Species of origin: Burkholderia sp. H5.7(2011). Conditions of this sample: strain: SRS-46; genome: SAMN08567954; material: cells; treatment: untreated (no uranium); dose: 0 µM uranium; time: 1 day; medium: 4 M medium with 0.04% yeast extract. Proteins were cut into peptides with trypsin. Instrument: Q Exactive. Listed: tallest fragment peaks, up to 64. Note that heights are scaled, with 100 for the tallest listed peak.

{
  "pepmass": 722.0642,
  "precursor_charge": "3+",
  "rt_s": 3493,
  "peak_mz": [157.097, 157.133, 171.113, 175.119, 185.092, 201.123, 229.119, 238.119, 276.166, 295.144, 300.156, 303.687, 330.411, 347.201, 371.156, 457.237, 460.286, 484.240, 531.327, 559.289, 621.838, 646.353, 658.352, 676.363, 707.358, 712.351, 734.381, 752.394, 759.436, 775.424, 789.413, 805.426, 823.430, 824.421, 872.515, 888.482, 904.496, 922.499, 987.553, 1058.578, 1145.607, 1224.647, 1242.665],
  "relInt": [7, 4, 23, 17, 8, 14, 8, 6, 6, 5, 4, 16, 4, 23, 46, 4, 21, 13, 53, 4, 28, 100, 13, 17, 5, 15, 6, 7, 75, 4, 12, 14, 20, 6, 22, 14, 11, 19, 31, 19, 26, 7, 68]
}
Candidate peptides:
1. AVTGSLFFVPSADLLDALATR	high, 99%
Mods: none
Molecular formula: C99H158N24O30
Theoretical neutral mass: 2163.1576 Da
Precursor error: +6.1 ppm
Order not fixed by the main ion series: A1-V2, T3-F7
Interpreted peaks: y1 +R 175.119; y2 +T 276.166; y3 +A 347.201; y4 +L 460.286; y5 +A 531.327; y6 +D 646.353; y7 +L 759.436; y8 +L 872.515; y9 +D 987.553; y10 +A 1058.578; y11 +S 1145.607; y12 +P 1242.665; y12++ 621.838; b2 +AV 171.113; b7 676.363; b8 +F 823.430; b9 +V 922.499; y12-H2O 1224.647; b7-H2O 658.352; b8-H2O 805.426; b9-H2O 904.496; int. PS-CO 157.097; int. PS 185.092; int. VT 201.123; int. DL 229.119; int. FF 295.144; int. ADL 300.156; int. PSAD 371.156; int. PSADL 484.240